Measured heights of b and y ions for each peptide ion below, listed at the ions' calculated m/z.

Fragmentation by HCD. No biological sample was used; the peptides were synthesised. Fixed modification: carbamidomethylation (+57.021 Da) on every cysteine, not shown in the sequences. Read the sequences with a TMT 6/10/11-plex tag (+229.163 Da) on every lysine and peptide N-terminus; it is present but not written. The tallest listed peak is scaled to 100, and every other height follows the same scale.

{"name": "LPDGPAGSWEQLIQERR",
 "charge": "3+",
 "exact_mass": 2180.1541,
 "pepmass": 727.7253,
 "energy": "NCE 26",
 "mz": [166.11, 175.12, 331.22, 343.25, 351.21, 407.75, 471.78, 536.30, 555.33, 588.32, 612.36, 629.34, 672.85, 709.41, 736.88, 780.45, 785.41, 813.92, 837.47, 871.43, 919.96, 924.50, 942.55, 1004.03, 1071.59, 1110.58, 1239.62, 1367.68, 1480.76, 1850.95],
 "y": [14, 15, 10, 50, 1, 1, 10, 2, 36, 2, 11, 2, 2, 2, 1, 6, 4, 100, 5, 3, 67, 12, 3, 9, 1, 4, 5, 3, 1, 1],
 "annotation": ["y2^2+", "y1", "y2", "b1", "y5^2+", "y6^2+", "y7^2+", "y8^2+", "b3", "y4", "b4", "y9^2+", "y10^2+", "b5", "y12^2+", "b6", "y13^2+", "y14^2+", "b7", "y15^2+", "y16^2+", "b8", "y7", "b16^2+", "y8", "b9", "b10", "b11", "b12", "b15"]}

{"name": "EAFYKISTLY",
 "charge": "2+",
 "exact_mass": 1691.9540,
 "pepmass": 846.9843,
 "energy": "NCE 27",
 "mz": [295.17, 359.21, 430.25, 549.32, 577.32, 605.87, 649.38, 699.91, 740.38, 756.45, 953.59, 1097.64, 1116.65, 1210.72, 1263.72, 1334.76],
 "y": [2, 10, 8, 14, 7, 30, 22, 54, 5, 100, 8, 3, 9, 3, 7, 13],
 "annotation": ["y2", "b1", "b2", "b5^2+", "b3", "b6^2+", "b7^2+", "b8^2+", "b4", "b9^2+", "y6", "b5", "y7", "b6", "y8", "y9"]}

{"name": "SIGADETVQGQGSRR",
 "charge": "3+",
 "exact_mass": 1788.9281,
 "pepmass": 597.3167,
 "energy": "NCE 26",
 "mz": [175.12, 317.20, 444.24, 494.77, 558.34, 559.29, 660.35, 673.37, 680.83, 737.37, 802.41, 808.42, 903.46, 1002.53, 1130.59],
 "y": [14, 3, 4, 38, 3, 100, 5, 55, 6, 9, 20, 33, 14, 9, 4],
 "annotation": ["y1", "b1", "y8^2+", "y9^2+", "b4", "y10^2+", "y6", "b5", "y13^2+", "y14^2+", "b6", "b14^2+", "b7", "b8", "b9"]}

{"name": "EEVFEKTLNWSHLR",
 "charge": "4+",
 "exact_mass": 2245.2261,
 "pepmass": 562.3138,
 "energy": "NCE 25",
 "mz": [175.12, 213.13, 256.65, 288.20, 349.69, 359.21, 406.71, 425.26, 461.94, 463.25, 488.26, 512.29, 513.78, 553.98, 587.32, 610.85, 653.68, 661.37, 691.38, 692.41, 698.37, 717.92, 734.39, 756.93, 774.94, 812.42, 830.46, 863.43, 867.98, 911.49, 925.50, 1026.55],
 "y": [6, 4, 6, 6, 16, 6, 21, 26, 3, 6, 14, 51, 4, 1, 50, 50, 6, 74, 4, 10, 43, 43, 16, 10, 66, 100, 6, 3, 7, 3, 10, 4],
 "annotation": ["y1", "y3^2+", "y4^2+", "y2", "y5^2+", "b1", "y6^2+", "y3", "y9^3+", "y7^2+", "b2", "y4", "y8^2+", "y11^3+", "b3", "b6^2+", "b12^3+", "b7^2+", "b13^3+", "y9^2+", "y5", "b8^2+", "b4", "y10^2+", "b9^2+", "y6", "y11^2+", "b5", "b10^2+", "b11^2+", "y7", "y8"]}

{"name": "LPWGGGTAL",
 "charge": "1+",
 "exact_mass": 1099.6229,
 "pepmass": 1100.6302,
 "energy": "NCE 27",
 "mz": [343.25, 440.31, 475.25, 626.39, 661.33, 683.41, 758.38, 797.45, 898.50, 969.54],
 "y": [43, 4, 5, 15, 3, 9, 100, 6, 13, 17],
 "annotation": ["b1", "b2", "y6", "b3", "y7", "b4", "y8", "b6", "b7", "b8"]}

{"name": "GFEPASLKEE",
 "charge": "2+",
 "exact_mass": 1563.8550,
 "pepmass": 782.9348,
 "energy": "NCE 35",
 "mz": [148.06, 287.19, 434.26, 563.30, 634.36, 644.89, 660.36, 709.41, 731.39, 747.45, 818.42, 834.48, 905.51, 931.51, 1002.57, 1131.61],
 "y": [9, 37, 39, 100, 31, 31, 10, 30, 18, 19, 20, 18, 8, 10, 73, 8],
 "annotation": ["y1", "b1", "b2", "b3", "y3", "b8^2+", "b4", "b9^2+", "b5", "y4", "b6", "y5", "y6", "b7", "y7", "y8"]}

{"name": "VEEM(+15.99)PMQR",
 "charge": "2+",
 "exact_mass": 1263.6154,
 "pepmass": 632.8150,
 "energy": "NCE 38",
 "mz": [175.12, 303.18, 329.24, 458.28, 531.27, 587.32, 678.31, 734.36, 807.35, 936.39, 962.45, 1090.51],
 "y": [99, 9, 49, 56, 36, 100, 7, 37, 4, 6, 6, 6],
 "annotation": ["y1", "y2", "b1", "b2", "y4", "b3", "y5", "b4", "y6", "y7", "b6", "b7"]}

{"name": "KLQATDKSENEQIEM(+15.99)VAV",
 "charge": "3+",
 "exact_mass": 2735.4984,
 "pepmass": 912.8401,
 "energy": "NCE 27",
 "mz": [189.12, 288.19, 414.79, 435.23, 558.34, 736.97, 845.01, 902.03, 966.55, 1030.58, 1087.13, 1151.65, 1225.16],
 "y": [57, 29, 14, 29, 71, 29, 14, 14, 43, 100, 71, 71, 43],
 "annotation": ["y2", "y3", "b3^2+", "y4", "b6^2+", "b7^2+", "b9^2+", "b10^2+", "b11^2+", "b12^2+", "b13^2+", "b14^2+", "b15^2+"]}

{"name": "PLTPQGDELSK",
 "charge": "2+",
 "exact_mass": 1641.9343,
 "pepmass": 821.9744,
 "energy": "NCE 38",
 "mz": [327.22, 376.28, 440.31, 463.31, 541.35, 551.80, 576.39, 705.43, 766.47, 820.46, 823.49, 877.48, 938.51, 1005.54, 1067.56, 1102.59, 1180.64, 1203.64, 1267.67, 1316.73],
 "y": [7, 37, 100, 38, 88, 3, 20, 29, 6, 5, 2, 16, 12, 5, 9, 56, 3, 9, 2, 2],
 "annotation": ["b1", "y1", "b2", "y2", "b3", "y8^2+", "y3", "y4", "b5", "y5", "b6", "y6", "b7", "y7", "b8", "y8", "b9", "y9", "b10", "y10"]}

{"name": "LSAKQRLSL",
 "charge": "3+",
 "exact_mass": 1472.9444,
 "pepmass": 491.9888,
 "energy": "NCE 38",
 "mz": [132.10, 219.13, 332.22, 343.25, 429.79, 430.29, 487.32, 488.32, 493.82, 501.32, 522.84, 566.36, 571.87, 616.38, 628.42, 1131.70],
 "y": [17, 29, 1, 19, 100, 46, 4, 5, 40, 8, 7, 40, 3, 6, 1, 2],
 "annotation": ["y1", "y2", "y3", "b1", "b4^2+", "b2", "y6^2+", "y4", "b5^2+", "b3", "y7^2+", "y8^2+", "b6^2+", "y5", "b7^2+", "y8"]}

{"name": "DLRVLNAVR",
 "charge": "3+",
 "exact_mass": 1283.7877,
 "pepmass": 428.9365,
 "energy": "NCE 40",
 "mz": [175.12, 274.19, 307.69, 345.20, 357.23, 413.77, 414.26, 458.28, 459.27, 470.81, 506.31, 555.85, 572.35, 671.42, 940.58],
 "y": [53, 3, 12, 67, 6, 5, 4, 14, 25, 100, 13, 3, 28, 21, 2],
 "annotation": ["y1", "y2", "b3^2+", "b1", "b4^2+", "b5^2+", "y7^2+", "b2", "y4", "y8^2+", "b7^2+", "b8^2+", "y5", "y6", "b6"]}

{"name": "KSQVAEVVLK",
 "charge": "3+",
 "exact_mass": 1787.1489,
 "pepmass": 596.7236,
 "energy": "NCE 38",
 "mz": [294.22, 294.72, 337.73, 376.28, 401.76, 451.30, 486.82, 489.36, 551.34, 587.43, 588.43, 600.87, 601.37, 650.41, 674.46, 687.50, 706.95, 802.52, 816.54, 887.58, 901.59, 972.62, 986.64, 1101.67, 1200.74, 1201.74, 1299.80],
 "y": [4, 1, 5, 35, 46, 31, 36, 46, 100, 3, 41, 59, 28, 27, 1, 18, 4, 4, 47, 12, 2, 2, 3, 5, 3, 4, 2],
 "annotation": ["b1^2+", "y3^2+", "b2^2+", "y1", "b3^2+", "b4^2+", "b5^2+", "y2", "b6^2+", "b1", "y3", "b7^2+", "y9^2+", "b8^2+", "b2", "y4", "b9^2+", "b3", "y5", "y6", "b4", "b5", "y7", "b6", "b7", "y9", "b8"]}